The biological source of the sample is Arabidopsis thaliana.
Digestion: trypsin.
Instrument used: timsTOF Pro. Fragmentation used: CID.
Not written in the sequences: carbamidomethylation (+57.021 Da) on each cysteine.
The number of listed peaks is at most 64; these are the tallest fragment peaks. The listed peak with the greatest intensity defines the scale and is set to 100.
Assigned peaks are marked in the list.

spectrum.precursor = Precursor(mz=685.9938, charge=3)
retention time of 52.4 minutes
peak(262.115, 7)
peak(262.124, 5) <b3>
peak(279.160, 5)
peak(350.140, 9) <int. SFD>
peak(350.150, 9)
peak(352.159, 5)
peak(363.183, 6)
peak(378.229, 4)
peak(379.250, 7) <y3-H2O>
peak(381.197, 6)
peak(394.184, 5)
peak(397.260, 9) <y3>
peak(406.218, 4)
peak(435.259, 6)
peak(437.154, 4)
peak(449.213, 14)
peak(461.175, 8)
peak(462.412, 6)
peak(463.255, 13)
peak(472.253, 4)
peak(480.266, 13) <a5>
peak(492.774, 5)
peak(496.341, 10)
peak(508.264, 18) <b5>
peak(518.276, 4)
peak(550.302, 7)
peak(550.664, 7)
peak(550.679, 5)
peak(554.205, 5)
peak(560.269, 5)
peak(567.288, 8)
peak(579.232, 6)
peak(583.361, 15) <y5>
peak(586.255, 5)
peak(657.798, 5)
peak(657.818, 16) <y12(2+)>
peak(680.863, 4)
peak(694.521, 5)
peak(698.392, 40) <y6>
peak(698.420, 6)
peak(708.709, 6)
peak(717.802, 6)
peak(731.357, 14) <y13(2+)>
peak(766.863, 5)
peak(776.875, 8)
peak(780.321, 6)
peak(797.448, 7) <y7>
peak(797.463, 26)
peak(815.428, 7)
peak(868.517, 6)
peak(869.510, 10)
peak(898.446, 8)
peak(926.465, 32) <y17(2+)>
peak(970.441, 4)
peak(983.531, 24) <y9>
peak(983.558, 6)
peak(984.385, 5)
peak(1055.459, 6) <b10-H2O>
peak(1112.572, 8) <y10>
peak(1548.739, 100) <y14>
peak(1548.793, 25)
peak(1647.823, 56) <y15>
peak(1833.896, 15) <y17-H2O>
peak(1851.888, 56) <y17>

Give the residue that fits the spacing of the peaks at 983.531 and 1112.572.
Subtraction gives 129.041, which matches the residue mass of glutamate (E) (129.043).

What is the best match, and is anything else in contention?
  GFGFVSFDSEDAVDSVLHK, 99%

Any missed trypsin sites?
No missed sites.

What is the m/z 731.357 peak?
At m/z 731.357 the ion is y13(2+), which denotes the last 13 residues (FDSEDAVDSVLHK), charge 2+.

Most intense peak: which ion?
That peak, m/z 1548.739, is y14: the last 14 residues (SFDSEDAVDSVLHK), charge 1+.